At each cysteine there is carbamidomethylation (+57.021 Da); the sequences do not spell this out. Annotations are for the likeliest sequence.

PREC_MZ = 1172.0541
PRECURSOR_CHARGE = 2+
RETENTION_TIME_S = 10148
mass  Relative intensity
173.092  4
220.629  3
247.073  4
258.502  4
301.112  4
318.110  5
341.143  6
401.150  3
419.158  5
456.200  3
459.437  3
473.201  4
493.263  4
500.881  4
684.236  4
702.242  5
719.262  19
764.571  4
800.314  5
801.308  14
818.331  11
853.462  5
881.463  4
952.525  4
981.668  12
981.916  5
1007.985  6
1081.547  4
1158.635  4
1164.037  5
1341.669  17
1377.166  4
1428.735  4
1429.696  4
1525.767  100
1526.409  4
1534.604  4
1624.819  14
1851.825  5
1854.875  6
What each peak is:
1525.767,y_13
719.262,b_7
1341.669,y_11
1624.819,y_14
801.308,b_8-NH3
818.331,b_8
419.158,b_4
800.314,b_8-H2O
702.242,b_7-NH3
853.462,y_7
318.110,b_3
493.263,y_4
1428.735,y_12
952.525,y_8
173.092,int. AT
247.073,b_2
1081.547,y_9
301.112,int. AND
401.150,b_4-H2O
Peptide: MDATANDVPSPYEVRGFPTIY
P(correct): 99%
Alternatives: n/a
PTMs: none; Molecular formula: C105H155N25O34S; Calculated mass: 2342.0889 Da; Species: Homo sapiens

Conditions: The biological source of the sample is Homo sapiens. Sample details: method: Q Exactive, LC-MS/MS. Method used for fragmentation: HCD.